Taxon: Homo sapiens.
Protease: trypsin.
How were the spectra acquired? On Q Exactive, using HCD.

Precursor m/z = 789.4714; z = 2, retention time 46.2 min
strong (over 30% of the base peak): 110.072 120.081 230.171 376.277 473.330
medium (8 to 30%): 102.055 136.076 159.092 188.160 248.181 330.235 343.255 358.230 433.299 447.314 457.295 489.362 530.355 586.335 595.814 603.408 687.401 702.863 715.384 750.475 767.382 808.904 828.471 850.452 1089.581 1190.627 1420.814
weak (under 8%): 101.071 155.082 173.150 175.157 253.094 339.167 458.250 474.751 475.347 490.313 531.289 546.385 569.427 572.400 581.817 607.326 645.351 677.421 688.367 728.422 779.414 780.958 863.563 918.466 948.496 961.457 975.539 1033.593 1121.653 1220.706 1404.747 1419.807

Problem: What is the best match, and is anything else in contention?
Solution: (+229.16)-QVEEIFNLK(+229.16)
Assignment confidence: firm, 99%

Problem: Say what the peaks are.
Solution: 230.17 (cleaved tag), 376.28 (y1), 120.08 (immonium F), 715.38 (b4), 358.23 (b1), 828.47 (b5), 489.36 (y2), 586.34 (b3), 750.48 (y4), 330.24 (a1), 603.41 (y3), 457.30 (b2), 102.06 (immonium E), 1089.58 (b7), 975.54 (b6), 1220.71 (y8), 101.07 (immonium Q), 780.96 (parent-NH3^2), 863.56 (y5), 1121.65 (y7)

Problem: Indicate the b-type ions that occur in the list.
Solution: b1, b2, b3, b4, b5, b6 and b7.

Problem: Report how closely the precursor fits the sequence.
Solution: Calculated m/z: 789.4688; error: +3.3 ppm.